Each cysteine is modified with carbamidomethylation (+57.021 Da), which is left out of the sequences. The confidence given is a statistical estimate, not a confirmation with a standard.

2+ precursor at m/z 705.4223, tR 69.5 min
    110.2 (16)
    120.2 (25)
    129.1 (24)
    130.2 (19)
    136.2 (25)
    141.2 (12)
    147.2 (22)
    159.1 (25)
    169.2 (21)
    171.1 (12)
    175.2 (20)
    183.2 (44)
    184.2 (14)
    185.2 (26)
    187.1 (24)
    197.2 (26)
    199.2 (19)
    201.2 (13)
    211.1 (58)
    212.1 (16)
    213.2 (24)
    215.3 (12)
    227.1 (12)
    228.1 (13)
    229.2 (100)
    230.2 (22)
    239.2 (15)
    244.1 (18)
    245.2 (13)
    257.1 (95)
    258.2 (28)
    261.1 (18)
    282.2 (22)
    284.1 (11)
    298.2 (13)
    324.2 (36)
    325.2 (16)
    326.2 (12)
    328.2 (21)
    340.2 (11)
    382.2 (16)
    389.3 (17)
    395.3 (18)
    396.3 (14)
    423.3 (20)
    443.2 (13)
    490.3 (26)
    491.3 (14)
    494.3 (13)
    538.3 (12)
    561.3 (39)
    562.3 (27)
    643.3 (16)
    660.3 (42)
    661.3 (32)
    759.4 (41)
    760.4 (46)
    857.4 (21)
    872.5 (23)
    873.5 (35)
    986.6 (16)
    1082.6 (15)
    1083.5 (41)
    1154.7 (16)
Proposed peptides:
1. LE[Methyl]APLIVVATQGGK, 90%
Modified residues: methylation on E2
Theoretical neutral mass: 1408.8290 Da
Precursor error: +0.8 ppm
Matched intensity: 37%
Bonds covered: 10 of 13
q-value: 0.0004
Stretches of unproven order: L1-E2, P4-L5
Fragment ions: y1 +K 147.2 | y3 +GG 261.1 | y4 +Q 389.3 | y5 +T 490.3 | y6 +A 561.3 | y7 +V 660.3 | y8 +V 759.4 | y9 +I 872.5 | y11 +PL 1082.6 | b2 +LE[Methyl] 257.1 | b3 +A 328.2 | b5 +PL 538.3 | y1-H2O 129.1 | y2-NH3 187.1 | y3-NH3 244.1 | y7-NH3 643.3 | b2-H2O 239.2 | a2 229.2

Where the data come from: The sample was obtained from Salmonella phage SPN3US. Conditions of this sample: material: cells; medium: M9CA medium with glucose. Protease used: trypsin. The experiment used Orbitrap Fusion Lumos as its mass spectrometer. Low-resolution MS/MS; allow 0.5 m/z on fragment masses.